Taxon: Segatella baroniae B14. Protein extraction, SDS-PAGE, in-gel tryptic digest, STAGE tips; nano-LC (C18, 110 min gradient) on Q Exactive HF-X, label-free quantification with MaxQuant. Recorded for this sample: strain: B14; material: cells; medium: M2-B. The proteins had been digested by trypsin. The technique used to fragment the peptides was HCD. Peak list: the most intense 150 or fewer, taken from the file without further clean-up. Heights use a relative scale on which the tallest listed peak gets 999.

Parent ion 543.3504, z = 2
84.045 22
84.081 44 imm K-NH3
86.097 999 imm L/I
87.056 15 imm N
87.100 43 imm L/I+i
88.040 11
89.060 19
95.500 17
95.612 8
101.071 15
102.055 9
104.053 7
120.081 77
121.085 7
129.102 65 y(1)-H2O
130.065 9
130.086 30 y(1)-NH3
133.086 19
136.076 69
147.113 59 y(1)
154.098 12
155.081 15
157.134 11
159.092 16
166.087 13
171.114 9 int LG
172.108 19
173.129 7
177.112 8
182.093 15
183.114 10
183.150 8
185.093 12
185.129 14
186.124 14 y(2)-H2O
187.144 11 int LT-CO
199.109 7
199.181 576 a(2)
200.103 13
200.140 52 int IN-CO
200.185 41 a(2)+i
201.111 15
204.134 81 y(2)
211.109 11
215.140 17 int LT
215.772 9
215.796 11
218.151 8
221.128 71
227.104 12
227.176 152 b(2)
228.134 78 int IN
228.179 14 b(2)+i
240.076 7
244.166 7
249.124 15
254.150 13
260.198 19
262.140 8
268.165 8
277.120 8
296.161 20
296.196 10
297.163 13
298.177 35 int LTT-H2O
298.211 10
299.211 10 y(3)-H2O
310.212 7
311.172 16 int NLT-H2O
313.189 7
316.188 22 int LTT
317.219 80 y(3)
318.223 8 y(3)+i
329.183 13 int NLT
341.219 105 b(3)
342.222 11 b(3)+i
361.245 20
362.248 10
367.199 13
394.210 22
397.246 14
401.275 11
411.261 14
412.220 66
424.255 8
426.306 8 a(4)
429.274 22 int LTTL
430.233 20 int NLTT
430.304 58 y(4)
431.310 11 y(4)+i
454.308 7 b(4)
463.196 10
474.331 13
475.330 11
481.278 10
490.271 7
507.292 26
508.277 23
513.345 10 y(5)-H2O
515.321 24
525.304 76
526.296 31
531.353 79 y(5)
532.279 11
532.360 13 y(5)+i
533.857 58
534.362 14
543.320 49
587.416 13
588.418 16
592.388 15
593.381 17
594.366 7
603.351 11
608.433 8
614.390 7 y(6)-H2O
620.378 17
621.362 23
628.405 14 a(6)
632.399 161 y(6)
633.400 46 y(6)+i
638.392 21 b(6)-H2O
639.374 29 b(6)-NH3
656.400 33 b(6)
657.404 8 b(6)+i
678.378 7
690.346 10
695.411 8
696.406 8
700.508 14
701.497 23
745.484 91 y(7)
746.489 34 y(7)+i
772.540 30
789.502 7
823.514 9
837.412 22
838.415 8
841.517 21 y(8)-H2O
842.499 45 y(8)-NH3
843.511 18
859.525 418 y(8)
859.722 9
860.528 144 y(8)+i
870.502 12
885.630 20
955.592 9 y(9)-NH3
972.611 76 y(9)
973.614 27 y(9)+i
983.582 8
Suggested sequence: IINLTTLLGK
Posterior probability: 0.99
Modifications: none; Chemical formula: C50H92N12O14; Theoretical neutral mass: 1084.6856 Da; Share of listed intensity explained: 71%; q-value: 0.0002; Residues whose order the peaks leave open: none
Likely interfering peptide: QALALLLTIK [z=2] - b(2) 200.103, y(2) 260.198, b(3) 313.189, y(3) 361.245, y(4) 474.331, y(5) 587.416